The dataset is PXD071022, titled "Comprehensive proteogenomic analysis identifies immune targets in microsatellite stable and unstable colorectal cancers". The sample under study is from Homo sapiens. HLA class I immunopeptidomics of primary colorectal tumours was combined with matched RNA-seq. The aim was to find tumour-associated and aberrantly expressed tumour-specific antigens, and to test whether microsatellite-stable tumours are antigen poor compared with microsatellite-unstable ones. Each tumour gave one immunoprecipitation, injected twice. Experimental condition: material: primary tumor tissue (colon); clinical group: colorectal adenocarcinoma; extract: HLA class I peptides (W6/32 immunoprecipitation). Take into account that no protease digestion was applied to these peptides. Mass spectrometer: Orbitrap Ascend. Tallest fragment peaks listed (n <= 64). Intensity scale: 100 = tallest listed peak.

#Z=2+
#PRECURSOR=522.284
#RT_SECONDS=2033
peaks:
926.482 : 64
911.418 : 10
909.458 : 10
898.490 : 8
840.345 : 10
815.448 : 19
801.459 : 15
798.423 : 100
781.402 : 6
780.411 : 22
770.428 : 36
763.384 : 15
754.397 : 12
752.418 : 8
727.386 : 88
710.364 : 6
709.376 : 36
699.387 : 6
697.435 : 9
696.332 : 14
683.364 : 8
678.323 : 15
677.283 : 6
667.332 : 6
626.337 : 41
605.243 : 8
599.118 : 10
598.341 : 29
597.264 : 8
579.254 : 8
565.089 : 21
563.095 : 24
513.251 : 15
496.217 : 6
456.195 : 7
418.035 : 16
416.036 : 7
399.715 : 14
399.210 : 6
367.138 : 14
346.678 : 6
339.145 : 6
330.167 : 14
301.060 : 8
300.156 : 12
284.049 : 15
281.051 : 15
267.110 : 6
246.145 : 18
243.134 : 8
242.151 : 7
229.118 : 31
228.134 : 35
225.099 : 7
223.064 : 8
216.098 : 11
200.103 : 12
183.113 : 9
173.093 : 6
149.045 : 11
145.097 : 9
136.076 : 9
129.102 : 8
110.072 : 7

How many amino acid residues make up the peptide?
9 amino acid residues.

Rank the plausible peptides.
NQRNITAQV
Probability: 0.99
Runners-up: none found

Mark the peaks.
  145.097 internal-TA-CO
  173.093 internal-TA
  200.103 internal-AQ
  225.099 b2-H2O+
  228.134 y2-H2O+
  229.118 y2-NH3+
  246.145 y2+
  300.156 y3-NH3+
  399.210 b3+
  399.715 b7++
  513.251 b4+
  598.341 a5+
  626.337 b5+
  699.387 a6+
  709.376 b6-H2O+
  710.364 b6-NH3+
  727.386 b6+
  770.428 a7+
  780.411 b7-H2O+
  781.402 b7-NH3+
  798.423 b7+
  801.459 y7+
  898.490 a8+
  909.458 b8-NH3+
  926.482 b8+
Probable second peptide in the scan: EHTQTVSQL, charge 2, m/z 521.76; its peaks: b2+ 267.110, b4+ 496.217, b5+ 597.264, b6+ 696.332, b8+ 911.418